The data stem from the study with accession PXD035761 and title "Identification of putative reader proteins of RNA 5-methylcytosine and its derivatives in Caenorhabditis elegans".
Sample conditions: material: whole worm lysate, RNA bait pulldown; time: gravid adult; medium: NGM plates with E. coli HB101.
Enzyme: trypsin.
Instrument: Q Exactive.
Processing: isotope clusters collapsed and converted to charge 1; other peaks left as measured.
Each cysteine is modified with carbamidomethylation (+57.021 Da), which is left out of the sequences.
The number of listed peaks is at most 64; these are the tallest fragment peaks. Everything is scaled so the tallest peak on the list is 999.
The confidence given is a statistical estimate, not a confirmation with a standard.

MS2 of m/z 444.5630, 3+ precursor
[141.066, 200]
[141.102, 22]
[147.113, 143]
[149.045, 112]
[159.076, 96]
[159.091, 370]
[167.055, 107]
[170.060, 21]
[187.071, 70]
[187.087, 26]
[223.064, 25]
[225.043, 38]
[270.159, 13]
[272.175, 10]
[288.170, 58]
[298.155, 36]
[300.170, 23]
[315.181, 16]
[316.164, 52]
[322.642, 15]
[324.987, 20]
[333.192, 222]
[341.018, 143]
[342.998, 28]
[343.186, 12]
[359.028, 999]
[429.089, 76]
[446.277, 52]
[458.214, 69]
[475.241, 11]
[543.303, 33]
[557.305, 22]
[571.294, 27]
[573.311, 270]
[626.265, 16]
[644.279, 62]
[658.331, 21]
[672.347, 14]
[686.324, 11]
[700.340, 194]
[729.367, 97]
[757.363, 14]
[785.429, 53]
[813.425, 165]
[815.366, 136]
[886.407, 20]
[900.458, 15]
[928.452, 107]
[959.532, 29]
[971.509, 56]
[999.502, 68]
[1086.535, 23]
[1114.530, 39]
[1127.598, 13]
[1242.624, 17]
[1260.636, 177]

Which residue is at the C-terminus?
Lysine (K).

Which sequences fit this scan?
ADWRDIEIWK
Probability: 99%

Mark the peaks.
147.113: y1+ +K, 333.192: y2+ +W, 446.277: y3+ +I, 959.532: y7+, 573.311: y8++ +W, 1260.636: y9+ +D, 187.071: b2+ +AD, 644.279: b5+ +WRD, 322.642: b5++, 757.363: b6+ +I, 886.407: b7+ +E, 315.181: y2-H2O+, 316.164: y2-NH3+, 557.305: y4-H2O+, 1127.598: y8-H2O+, 1242.624: y9-H2O+, 626.265: b5-H2O+, 159.076: a2+, 729.367: a6+, 458.214: int DWR, 159.091: imm. W

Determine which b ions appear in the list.
b2, b5, b6 and b7.